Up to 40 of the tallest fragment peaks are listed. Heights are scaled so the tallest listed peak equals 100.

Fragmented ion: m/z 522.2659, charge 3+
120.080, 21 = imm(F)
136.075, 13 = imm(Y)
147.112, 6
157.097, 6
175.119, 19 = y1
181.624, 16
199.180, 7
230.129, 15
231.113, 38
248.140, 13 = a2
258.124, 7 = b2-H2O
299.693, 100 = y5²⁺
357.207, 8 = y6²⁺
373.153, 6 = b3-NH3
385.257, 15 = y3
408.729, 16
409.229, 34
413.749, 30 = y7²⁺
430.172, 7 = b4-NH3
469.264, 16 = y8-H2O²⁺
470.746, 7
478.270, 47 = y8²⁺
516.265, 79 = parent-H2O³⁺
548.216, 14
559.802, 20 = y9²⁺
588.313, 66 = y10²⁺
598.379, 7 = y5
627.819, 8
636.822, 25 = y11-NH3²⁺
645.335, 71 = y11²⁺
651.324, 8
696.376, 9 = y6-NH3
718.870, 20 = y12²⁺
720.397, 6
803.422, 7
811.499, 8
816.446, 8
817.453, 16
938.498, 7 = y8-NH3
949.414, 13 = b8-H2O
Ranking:
1) QFNGYELDGRPLR (confidence 0.99)
Modified residues: none; Molecular formula: C69H105N21O21; Bond coverage: 10 of 12; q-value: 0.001; Specificity: one end was not made by the enzyme; Order not shown by the fragments: G9-R10, P11-L12

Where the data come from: The sample material stems from Arabidopsis thaliana. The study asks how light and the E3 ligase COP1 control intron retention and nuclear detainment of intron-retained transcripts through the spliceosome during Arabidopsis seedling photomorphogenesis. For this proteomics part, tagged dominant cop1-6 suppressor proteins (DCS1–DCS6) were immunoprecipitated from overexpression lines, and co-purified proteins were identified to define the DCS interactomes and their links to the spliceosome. Sample details: genotype: DCS1 overexpression (YFP tag); treatment: immunoprecipitation bait DCS1 (YFP tag). Protease for the digest: trypsin. Precursors were fragmented using HCD; instrument: Orbitrap Fusion.